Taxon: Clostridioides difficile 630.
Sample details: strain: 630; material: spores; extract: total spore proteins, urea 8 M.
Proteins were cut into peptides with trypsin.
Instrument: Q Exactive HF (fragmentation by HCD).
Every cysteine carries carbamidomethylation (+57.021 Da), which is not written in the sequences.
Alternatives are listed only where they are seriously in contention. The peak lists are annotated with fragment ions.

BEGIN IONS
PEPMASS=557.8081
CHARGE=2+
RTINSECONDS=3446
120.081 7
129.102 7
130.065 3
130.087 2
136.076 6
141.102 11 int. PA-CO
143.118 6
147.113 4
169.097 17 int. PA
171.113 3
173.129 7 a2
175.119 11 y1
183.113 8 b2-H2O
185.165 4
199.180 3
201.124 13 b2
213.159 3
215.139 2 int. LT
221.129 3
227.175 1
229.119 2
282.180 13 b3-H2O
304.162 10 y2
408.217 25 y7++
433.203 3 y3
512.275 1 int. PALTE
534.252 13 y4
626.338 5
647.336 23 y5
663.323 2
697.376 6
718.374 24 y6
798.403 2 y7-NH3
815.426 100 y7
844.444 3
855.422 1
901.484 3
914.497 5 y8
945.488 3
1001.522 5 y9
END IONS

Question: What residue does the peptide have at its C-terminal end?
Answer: Arginine [R].

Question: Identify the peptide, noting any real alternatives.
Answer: LSVPALTEER 99%

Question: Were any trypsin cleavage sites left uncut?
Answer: None were missed.

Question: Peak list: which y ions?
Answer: y1, y2, y3, y4, y5, y6, y7, y8 and y9.